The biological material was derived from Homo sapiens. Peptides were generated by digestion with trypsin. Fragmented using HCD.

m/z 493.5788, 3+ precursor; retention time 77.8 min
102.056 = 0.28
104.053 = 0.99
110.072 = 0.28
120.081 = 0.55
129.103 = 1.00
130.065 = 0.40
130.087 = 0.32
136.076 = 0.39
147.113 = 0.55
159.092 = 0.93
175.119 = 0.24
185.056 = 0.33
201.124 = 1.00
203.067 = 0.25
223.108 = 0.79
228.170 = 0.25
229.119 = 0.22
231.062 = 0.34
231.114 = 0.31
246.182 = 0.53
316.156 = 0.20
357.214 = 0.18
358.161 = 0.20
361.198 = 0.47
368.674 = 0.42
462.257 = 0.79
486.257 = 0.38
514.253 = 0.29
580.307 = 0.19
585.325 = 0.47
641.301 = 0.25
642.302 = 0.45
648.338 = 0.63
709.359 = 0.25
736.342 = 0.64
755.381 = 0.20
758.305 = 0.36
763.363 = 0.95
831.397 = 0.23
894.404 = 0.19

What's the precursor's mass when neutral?
First m/z − 1.00728, then × 3: 1477.715 Da.

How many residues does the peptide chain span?
Residues: 12.

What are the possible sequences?
VKEEVMDWSEVK
Estimated probability: 99%

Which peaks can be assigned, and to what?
[(102.056, "imm. E"), (104.053, "imm. M"), (129.103, "y1-H2O"), (130.087, "y1-NH3"), (147.113, "y1"), (159.092, "imm. W"), (201.124, "EV-CO internal"), (228.170, "b2"), (229.119, "EV internal"), (231.114, "VM internal"), (246.182, "y2"), (316.156, "y5-NH3 2+"), (357.214, "b3"), (358.161, "EEV internal"), (462.257, "y4"), (486.257, "b4"), (585.325, "b5"), (648.338, "y5"), (763.363, "y6"), (831.397, "b7"), (894.404, "y7")]

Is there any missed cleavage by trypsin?
1 left uncut: after K2.

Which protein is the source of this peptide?
Box C/D snoRNA protein 1 (ZNHIT6, Q9NWK9), residues 142 to 153.